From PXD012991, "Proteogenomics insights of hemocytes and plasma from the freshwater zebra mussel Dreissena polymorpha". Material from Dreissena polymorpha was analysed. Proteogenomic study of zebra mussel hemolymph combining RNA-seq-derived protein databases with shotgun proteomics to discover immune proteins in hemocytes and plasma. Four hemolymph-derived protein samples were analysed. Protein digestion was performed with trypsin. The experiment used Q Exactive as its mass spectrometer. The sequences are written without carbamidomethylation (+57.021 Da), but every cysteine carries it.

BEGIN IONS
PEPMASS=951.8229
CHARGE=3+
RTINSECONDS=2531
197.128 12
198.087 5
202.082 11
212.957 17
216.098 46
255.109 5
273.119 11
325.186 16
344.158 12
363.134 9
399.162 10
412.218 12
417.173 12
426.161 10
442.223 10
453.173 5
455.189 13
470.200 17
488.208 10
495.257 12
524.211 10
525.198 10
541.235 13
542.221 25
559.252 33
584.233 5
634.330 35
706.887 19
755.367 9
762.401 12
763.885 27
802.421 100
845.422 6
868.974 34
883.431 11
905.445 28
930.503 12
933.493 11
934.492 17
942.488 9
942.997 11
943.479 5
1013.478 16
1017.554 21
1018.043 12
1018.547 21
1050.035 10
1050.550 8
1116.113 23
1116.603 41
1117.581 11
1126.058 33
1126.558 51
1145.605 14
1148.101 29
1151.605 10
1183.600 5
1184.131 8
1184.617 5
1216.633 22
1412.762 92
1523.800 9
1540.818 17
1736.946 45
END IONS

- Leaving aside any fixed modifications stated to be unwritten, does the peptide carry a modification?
  Yes. Mods: oxidation on M11.

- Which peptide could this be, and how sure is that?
  NTNSAAPVSQM[Oxidation]PVQPVAQSKPAPGFGTR, probability 0.90

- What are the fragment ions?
  197.128 (PV internal), 198.087 (b2-18), 202.082 (NS internal), 216.098 (b2), 255.109 (NSA-18 internal), 273.119 (NSA internal), 325.186 (PVQ internal), 344.158 (NSAA internal), 363.134 (SQM[Oxidation] internal), 399.162 (b4-18), 412.218 (PVSQ internal), 417.173 (b4), 470.200 (b5-18), 488.208 (b5), 541.235 (b6-18), 542.221 (b6-17), 559.252 (b6), 634.330 (y6), 706.887 (y14^2), 755.367 (b8), 762.401 (y15-17^2), 802.421 (y8), 868.974 (y17^2), 930.503 (y9), 933.493 (y18-18^2), 942.488 (y18^2), 942.997 (y18^2 M+1), 1017.554 (y10), 1018.043 (y20-64^2), 1018.547 (y20-64^2 M+1), 1050.035 (y20^2), 1145.605 (y11), 1148.101 (y22^2), 1183.600 (y23^2), 1216.633 (y12), 1412.762 (y14), 1523.800 (y15-17), 1540.818 (y15), 1736.946 (y17)

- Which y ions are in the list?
  y6, y8, y9, y10, y11, y12, y14, y15, y17, y18, y20, y22 and y23.

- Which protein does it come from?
  Ras GTPase-activating protein-binding protein 2 (DPMN_027039, A0A9D4LUI1), residues 255 to 282.

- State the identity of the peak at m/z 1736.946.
  m/z 1736.946: y17, the last 17 residues (PVQPVAQSKPAPGFGTR), charge 1+.

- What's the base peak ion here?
  The signal at m/z 802.421 corresponds to y8, namely the last 8 residues (PAPGFGTR), charge 1+.